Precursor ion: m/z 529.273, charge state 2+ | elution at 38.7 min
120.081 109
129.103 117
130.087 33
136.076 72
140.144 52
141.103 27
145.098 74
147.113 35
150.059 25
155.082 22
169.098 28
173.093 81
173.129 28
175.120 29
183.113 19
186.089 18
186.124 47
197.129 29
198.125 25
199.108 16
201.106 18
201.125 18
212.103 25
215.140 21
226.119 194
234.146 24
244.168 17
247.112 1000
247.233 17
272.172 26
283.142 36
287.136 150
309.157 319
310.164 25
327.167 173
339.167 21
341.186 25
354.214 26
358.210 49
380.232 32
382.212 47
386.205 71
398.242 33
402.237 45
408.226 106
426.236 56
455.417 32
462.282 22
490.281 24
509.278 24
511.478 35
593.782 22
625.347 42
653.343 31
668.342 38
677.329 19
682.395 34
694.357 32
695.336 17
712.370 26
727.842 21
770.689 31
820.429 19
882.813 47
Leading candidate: TANVPQTVPM 99%
Modifications: none | Elemental formula: C45H76N12O15S | Calculated monoisotopic mass: 1056.5274 Da | Matched intensity: 54% | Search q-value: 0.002 | Organism: Homo sapiens
Peaks accounted for: 145.10 (a2); 150.06 (y1); 155.08 (b2-18); 173.09 (b2); 247.11 (y2); 287.14 (b3); 309.16 (internal-PQT-18); 327.17 (internal-PQT); 358.21 (a4); 382.21 (internal-ANVP); 386.21 (b4); 426.24 (internal-VPQT); 694.36 (b7-18); 695.34 (b7-17); 712.37 (b7)

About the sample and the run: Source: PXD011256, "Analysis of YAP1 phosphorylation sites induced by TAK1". The sample under study is from Homo sapiens. Conditions of this sample: strain: HEK293T; material: cells; genotype: Flag-YAP with HA-TAK1 overexpression; extract: anti-Flag immunoprecipitate (YAP). enzyme=trypsin. Fragmentation was carried out by HCD, with LTQ Orbitrap Elite as the instrument.